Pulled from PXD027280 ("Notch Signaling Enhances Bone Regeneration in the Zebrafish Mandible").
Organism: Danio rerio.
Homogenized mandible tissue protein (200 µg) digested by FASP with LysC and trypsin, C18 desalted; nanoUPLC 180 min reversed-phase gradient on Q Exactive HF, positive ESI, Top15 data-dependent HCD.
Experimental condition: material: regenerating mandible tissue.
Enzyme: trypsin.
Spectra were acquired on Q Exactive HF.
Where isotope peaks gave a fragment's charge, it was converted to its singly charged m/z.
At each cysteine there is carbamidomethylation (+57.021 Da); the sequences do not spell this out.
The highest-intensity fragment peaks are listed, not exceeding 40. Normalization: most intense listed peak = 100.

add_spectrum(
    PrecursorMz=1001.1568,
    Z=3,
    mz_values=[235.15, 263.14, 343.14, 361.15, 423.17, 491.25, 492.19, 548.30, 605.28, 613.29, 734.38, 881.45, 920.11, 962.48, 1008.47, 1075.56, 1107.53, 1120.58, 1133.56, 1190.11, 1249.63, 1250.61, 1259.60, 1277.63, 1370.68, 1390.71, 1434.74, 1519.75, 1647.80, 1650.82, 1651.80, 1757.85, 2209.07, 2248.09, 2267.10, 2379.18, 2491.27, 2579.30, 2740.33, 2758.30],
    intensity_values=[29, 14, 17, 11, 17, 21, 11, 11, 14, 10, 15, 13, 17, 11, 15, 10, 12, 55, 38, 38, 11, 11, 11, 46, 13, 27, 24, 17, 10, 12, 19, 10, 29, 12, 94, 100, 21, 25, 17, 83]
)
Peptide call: YVCSILGGSATEISEGKEPAAFWSSLGGK (probable)
Formula: C133H205N33O44S | Calculated monoisotopic mass: 3000.4539 Da | Mass error: -1.8 ppm | Bonds covered: 13 of 28 | Protein: Macrophage-capping protein (scinla, A0JMJ1) | Position in protein: 564-592 | Taxon: Danio rerio | Observed mass: 3000.449 Da
Fragment annotation: 235.15 -> a2, 263.14 -> b2, 343.14 -> int. CSI-H2O, 361.15 -> int. CSI, 423.17 -> b3, 492.19 -> b4-H2O, 548.30 -> y6, 605.28 -> b5-H2O, 734.38 -> y7, 881.45 -> y8, 1008.47 -> b10, 1120.58 -> y11, 1133.56 -> y23++, 1190.11 -> y24++, 1249.63 -> y12, 1434.74 -> y14, 1650.82 -> y16, 2209.07 -> y22, 2248.09 -> y23-H2O, 2379.18 -> y24, 2579.30 -> y26